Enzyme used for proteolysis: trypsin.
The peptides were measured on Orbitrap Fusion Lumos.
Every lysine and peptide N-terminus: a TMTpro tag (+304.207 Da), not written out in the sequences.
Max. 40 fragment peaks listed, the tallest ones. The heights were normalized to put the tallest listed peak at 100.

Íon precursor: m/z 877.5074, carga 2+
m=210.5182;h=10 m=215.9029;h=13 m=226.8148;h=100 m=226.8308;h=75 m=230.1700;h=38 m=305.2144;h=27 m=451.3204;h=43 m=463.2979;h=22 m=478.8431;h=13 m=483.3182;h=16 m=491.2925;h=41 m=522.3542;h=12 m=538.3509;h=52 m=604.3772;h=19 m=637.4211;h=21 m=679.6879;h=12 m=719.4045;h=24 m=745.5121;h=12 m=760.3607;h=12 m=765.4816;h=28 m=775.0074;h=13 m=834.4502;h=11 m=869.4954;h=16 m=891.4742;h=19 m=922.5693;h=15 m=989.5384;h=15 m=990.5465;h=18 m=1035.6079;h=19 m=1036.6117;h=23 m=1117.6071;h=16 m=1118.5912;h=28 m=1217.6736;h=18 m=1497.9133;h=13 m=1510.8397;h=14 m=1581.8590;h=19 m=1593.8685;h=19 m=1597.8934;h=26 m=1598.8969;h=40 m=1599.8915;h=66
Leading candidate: WIDNGVQVSK [99%]
Modified residues: only the fixed ones | Chemical formula: C67[13C]14H130N16[15N]4O22 | Calculated monoisotopic mass: 1753.0020 Da | Matched intensity: 37% | Bond coverage: 7 of 9 | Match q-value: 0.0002
Fragment ions: {"451.3204": "y1", "538.3509": "y2", "637.4211": "y3", "765.4816": "y4", "1035.6079": "y7", "491.2925": "b1", "604.3772": "b2", "719.4045": "b3", "989.5384": "b6", "1117.6071": "b7", "463.2979": "a1", "305.2144": "intact tag", "990.5465": "b6 13C", "1036.6117": "y7 13C"}